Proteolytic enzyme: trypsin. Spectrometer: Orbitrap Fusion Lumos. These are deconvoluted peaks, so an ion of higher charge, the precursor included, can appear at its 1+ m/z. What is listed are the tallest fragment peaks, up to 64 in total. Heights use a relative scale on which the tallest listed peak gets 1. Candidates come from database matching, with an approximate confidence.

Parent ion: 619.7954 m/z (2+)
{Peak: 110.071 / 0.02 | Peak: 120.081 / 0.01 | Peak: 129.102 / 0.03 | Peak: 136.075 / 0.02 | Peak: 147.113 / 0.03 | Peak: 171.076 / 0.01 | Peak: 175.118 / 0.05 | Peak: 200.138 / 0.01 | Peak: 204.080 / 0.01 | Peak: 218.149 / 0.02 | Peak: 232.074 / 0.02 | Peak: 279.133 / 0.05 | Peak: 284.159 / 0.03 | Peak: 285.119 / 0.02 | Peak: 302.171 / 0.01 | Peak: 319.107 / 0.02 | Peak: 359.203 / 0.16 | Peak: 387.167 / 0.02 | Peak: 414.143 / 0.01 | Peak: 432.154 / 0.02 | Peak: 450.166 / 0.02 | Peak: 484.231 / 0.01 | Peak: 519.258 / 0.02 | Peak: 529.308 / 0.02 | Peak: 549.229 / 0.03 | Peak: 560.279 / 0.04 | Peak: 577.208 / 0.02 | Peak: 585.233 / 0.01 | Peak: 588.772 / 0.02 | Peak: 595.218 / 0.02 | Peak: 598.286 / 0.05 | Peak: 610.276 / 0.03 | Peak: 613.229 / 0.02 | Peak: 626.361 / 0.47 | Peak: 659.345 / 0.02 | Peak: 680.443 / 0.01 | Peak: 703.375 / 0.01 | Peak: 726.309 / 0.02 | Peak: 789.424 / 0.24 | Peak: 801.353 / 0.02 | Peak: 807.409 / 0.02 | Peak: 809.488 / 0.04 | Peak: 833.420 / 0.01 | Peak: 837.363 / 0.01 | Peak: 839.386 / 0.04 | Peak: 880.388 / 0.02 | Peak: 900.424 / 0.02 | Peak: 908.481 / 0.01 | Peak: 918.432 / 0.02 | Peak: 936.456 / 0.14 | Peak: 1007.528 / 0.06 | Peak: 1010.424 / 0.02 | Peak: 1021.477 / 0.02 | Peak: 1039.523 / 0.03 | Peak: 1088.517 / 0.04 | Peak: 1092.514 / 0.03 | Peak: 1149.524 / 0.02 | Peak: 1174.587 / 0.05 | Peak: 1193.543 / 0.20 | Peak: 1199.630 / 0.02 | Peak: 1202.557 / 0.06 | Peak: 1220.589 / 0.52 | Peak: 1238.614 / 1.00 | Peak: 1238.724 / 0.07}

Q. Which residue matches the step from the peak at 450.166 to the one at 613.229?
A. A difference of 163.063 is observed; it matches tyrosine (Y), residue mass 163.063.

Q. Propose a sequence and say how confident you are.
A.
1. GGSTM(ox)YPGLPSR, probability 0.99

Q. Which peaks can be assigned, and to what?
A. Y immonium at 136.075 | y1 at 175.118 | b4-H2O at 285.119 | y3 at 359.203 | b5-H2O at 432.154 | b5 at 450.166 | y9(2+) at 519.258 | y5 at 529.308 | b6-CH4SO at 549.229 | a6 at 585.233 | b6-H2O at 595.218 | b6 at 613.229 | y6 at 626.361 | y7 at 789.424 | b9 at 880.388 | y8 at 936.456

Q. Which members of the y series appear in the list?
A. y1, y3, y5, y6, y7, y8 and y9.

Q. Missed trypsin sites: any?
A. Zero missed sites.

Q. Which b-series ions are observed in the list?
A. b5, b6 and b9.

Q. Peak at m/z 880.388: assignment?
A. At m/z 880.388 the ion is b9, which denotes the first 9 residues (GGSTMYPGL), charge 1+.